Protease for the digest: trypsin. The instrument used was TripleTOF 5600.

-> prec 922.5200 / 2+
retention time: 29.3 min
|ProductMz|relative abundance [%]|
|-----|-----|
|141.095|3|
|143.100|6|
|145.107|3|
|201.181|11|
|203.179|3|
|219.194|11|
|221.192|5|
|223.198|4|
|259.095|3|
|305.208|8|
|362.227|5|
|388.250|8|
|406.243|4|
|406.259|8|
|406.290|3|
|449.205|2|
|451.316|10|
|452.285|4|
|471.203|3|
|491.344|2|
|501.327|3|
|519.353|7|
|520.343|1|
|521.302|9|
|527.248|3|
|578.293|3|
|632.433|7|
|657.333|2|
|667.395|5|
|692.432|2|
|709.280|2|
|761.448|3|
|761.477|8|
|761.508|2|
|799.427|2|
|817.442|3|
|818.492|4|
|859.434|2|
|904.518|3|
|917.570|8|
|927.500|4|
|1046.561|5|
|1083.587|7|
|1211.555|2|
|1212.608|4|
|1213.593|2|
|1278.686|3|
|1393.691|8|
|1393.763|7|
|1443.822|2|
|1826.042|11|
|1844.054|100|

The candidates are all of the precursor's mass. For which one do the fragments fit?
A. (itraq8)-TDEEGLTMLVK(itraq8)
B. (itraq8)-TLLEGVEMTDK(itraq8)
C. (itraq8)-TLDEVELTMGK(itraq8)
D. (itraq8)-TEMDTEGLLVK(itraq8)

Option B: (itraq8)-TLLEGVEMTDK(itraq8). b and y ions matched to peaks: 3 for A, 12 for B, 4 for C and 3 for D.

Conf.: near certain, 99%
Identified fragments: y1 = 451.316, y3 = 667.395, y7 = 1083.587, y8 = 1212.608, b1 = 406.259, b2 = 519.353, b3 = 632.433, b4 = 761.477, b5 = 818.492, b6 = 917.570, b9 = 1278.686, b10 = 1393.691, b2-H2O = 501.327, a2 = 491.344